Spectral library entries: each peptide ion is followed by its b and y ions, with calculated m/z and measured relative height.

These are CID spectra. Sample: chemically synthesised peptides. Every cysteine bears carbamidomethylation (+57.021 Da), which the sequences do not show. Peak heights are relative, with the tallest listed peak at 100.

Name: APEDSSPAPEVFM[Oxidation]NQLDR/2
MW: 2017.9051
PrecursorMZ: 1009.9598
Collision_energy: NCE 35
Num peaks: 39
290.146 1 y2+
298.140 1 b3+
403.230 3 y3+
413.167 11 b4+
500.199 6 b5+
531.289 3 y4+
584.277 1 y9++
587.231 11 b6+
632.803 12 y10++
645.331 8 y5+
668.322 2 y11++
684.284 3 b7+
716.848 13 y12++
755.321 22 b8+
760.364 6 y13++
792.367 12 y6+
803.880 3 y14++
852.373 2 b9+
861.394 3 y15++
925.915 2 y16++
939.435 36 y7+
974.441 18 y17++
981.416 8 b10+
1038.504 18 y8+
1080.484 15 b11+
1167.546 3 y9+
1227.553 6 b12+
1264.599 99 y10+
1335.636 8 y11+
1374.588 3 b13+
1432.689 100 y12+
1488.631 1 b14+
1519.721 12 y13+
1606.753 12 y14+
1616.690 2 b15+
1721.780 3 y15+
1729.774 2 b16+
1844.801 6 b17+
1850.823 2 y16+

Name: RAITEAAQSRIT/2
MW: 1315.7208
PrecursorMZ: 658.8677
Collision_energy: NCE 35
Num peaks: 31
228.146 2 b2+
233.150 1 y2+
321.682 2 b6++
338.193 2 y6++
341.230 2 b3+
357.201 2 b7++
373.711 1 y7++
389.251 1 y3+
421.230 1 b8++
438.233 1 y8++
442.277 4 b4+
464.746 2 b9++
476.283 3 y4+
542.797 100 b10++
545.299 1 y10++
571.320 27 b5+
580.817 1 y11++
599.339 22 b11++
604.341 3 y5+
642.357 14 b6+
675.378 4 y6+
713.394 17 b7+
746.416 33 y7+
841.453 25 b8+
875.458 5 y8+
928.485 9 b9+
976.506 8 y9+
1084.586 1 b10+
1089.590 9 y10+
1160.627 14 y11+
1197.670 1 b11+

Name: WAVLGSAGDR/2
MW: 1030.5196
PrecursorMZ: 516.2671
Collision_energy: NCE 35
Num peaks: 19
175.119 2 y1+
253.122 1 y5++
258.124 52 b2+
290.146 2 y2+
347.167 11 y3+
357.192 55 b3+
387.709 4 y8++
418.204 9 y4+
470.276 39 b4+
505.237 15 y5+
527.298 5 b5+
562.258 100 y6+
614.330 3 b6+
675.342 88 y7+
685.367 5 b7+
742.388 1 b8+
774.410 67 y8+
845.448 6 y9+
857.415 3 b9+

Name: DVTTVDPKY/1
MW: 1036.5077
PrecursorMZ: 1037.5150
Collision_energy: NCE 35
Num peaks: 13
310.176 3 y2+
316.150 1 b3+
407.229 100 y3+
417.198 5 b4+
516.266 2 b5+
522.256 9 y4+
621.324 3 y5+
631.293 5 b6+
722.372 4 y6+
728.346 1 b7+
823.420 8 y7+
856.441 2 b8+
922.488 11 y8+

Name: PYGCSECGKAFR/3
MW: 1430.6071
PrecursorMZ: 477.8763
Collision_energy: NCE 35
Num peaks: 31
161.597 1 y2++
175.119 2 y1+
197.116 1 y3++
261.123 9 b2+
261.163 9 y4++
289.674 1 y5++
318.145 2 b3+
322.187 3 y2+
369.689 8 y6++
393.224 10 y3+
434.211 4 y7++
477.727 1 y8++
478.175 1 b4+
520.202 1 b9++
521.319 3 y4+
555.721 1 b10++
557.742 6 y9++
565.208 2 b5+
578.341 7 y5+
586.253 100 y10++
629.255 3 b11++
667.784 48 y11++
694.250 2 b6+
738.372 4 y6+
854.281 1 b7+
867.414 1 y7+
911.302 1 b8+
954.446 2 y8+
1039.397 1 b9+
1114.477 1 y9+
1171.498 1 y10+

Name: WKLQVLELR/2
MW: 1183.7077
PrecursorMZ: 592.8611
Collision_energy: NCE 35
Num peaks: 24
175.119 1 y1+
265.668 1 y4++
278.666 1 b4++
288.203 9 y2+
315.182 13 b2+
315.203 13 y5++
328.200 1 b5++
379.232 1 y6++
417.246 7 y3+
428.266 13 b3+
435.774 1 y7++
449.263 1 b7++
499.821 19 y8++
505.805 1 b8++
530.330 17 y4+
556.324 2 b4+
629.398 16 y5+
655.393 5 b5+
757.457 32 y6+
768.477 4 b6+
870.541 100 y7+
897.519 6 b7+
998.636 2 y8+
1010.603 3 b8+

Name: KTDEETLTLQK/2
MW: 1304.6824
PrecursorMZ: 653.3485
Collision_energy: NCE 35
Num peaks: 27
230.150 4 b2+
275.171 9 y2+
302.135 1 b5++
345.177 13 b3+
352.221 1 y6++
352.659 1 b6++
388.255 13 y3+
409.201 1 b7++
459.724 2 b8++
474.219 7 b4+
481.264 1 y8++
489.303 30 y4+
516.266 2 b9++
580.296 4 b10++
589.301 3 y10++
602.387 13 y5+
603.262 14 b5+
703.435 31 y6+
704.310 17 b6+
817.394 24 b7+
832.477 30 y7+
918.441 27 b8+
961.520 37 y8+
1031.526 33 b9+
1076.547 54 y9+
1159.584 43 b10+
1177.595 100 y10+

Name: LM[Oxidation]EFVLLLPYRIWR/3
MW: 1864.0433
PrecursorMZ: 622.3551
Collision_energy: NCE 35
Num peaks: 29
175.119 1 y1+
181.103 1 y2++
237.645 1 y3++
261.127 6 b2+
315.695 1 y4++
361.198 1 y2+
390.169 3 b3+
397.227 1 y5++
445.753 5 y6++
474.282 1 y3+
502.295 7 y7++
537.238 3 b4+
558.837 9 y8++
615.380 17 y9++
630.383 1 y4+
636.306 1 b5+
664.914 16 y10++
696.391 1 b11++
738.448 22 y11++
749.390 1 b6+
802.969 100 y12++
862.474 2 b7+
876.487 10 y13++
890.500 1 y6+
975.558 1 b8+
1003.584 1 y7+
1072.611 1 b9+
1116.668 1 y8+
1235.674 1 b10+